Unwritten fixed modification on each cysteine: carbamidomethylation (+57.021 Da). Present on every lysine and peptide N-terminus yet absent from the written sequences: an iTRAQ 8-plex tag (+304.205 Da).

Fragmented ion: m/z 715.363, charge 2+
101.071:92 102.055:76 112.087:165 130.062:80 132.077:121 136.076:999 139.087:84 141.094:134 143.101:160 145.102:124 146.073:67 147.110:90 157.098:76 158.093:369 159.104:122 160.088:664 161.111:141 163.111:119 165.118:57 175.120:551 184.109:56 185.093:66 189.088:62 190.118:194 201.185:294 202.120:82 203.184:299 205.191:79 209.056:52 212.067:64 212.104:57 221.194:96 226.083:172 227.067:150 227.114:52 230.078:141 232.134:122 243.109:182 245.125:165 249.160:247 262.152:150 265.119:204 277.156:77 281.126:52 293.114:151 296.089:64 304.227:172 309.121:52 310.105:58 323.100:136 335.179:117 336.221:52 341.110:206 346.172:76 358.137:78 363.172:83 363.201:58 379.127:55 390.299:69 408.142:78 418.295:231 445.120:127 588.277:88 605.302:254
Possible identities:
* LYEDNQTSR [0.99]
PTMs: only the fixed ones | Elemental formula: C53[13C]7H96N17[15N]O22 | Calculated monoisotopic mass: 1428.7152 Da | Matched intensity: 36% | Backbone bonds with an ion: 5 of 8 | Precursor neutral mass: 1428.711 Da
Fragment assignments: immonium Y = 136.076; y1 = 175.120; y1-NH3 = 158.093; y5 = 605.302; b1 = 418.295; immonium R-NH3 = 112.087; y2-NH3 = 245.125; y2 = 262.152; immonium Q = 101.071; y5-NH3 = 588.277; int. DNQ = 358.137; int. YED = 408.142; y3-NH3 = 346.172; immonium E = 102.055; a1 = 390.299; y3 = 363.201

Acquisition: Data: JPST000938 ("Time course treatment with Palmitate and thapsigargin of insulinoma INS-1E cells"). Sample: Rattus rattus. Experimental condition: material: INS-1E insulinoma cells; strain: INS-1E. Proteins were cut into peptides with trypsin. MS/MS on LTQ Orbitrap Velos, fragmentation by HCD.